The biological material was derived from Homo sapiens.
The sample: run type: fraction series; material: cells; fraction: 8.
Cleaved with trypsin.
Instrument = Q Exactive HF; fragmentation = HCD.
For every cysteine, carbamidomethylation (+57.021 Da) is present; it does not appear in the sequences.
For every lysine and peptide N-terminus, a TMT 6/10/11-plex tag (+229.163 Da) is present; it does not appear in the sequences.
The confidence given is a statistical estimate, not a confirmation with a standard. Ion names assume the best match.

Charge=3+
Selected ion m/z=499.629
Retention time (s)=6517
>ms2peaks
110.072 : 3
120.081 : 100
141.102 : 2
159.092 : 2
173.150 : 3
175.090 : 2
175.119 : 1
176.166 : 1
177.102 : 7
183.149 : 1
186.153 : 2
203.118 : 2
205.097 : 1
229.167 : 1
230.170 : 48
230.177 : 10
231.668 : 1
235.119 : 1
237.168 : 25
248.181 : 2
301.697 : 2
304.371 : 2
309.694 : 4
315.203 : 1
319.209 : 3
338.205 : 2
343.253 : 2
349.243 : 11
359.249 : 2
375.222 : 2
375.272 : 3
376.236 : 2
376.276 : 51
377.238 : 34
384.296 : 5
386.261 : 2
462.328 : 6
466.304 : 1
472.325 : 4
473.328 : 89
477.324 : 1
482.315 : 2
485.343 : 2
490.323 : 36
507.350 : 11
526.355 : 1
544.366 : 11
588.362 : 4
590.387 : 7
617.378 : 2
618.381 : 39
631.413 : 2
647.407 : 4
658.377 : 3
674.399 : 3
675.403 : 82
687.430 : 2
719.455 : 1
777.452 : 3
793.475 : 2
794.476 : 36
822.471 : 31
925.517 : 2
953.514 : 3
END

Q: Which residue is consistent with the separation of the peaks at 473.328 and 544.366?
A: Subtraction gives 71.038, which matches the residue mass of alanine (A) (71.037).

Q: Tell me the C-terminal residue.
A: Lysine, i.e. K.

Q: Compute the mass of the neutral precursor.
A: 1495.865 Da, the result of (m/z minus 1.00728) times 3.

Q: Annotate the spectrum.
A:
* 376.276 = y1
* 473.328 = y2
* 237.168 = y2++
* 544.366 = y3
* 338.205 = y4++
* 377.238 = b1
* 490.323 = b2
* 618.381 = b3
* 675.403 = b4
* 822.471 = b5
* 953.514 = b6
* 359.249 = y1-NH3
* 526.355 = y3-H2O
* 658.377 = b4-NH3
* 349.243 = a1
* 462.328 = a2
* 590.387 = a3
* 647.407 = a4
* 794.476 = a5
* 925.517 = a6
* 177.102 = int. GF-CO
* 205.097 = int. GF
* 120.081 = immonium F
* 230.170 = tag ion

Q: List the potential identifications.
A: FLQGFMAPK (very strong)

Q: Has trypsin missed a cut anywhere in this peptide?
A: Missed cleavages: none.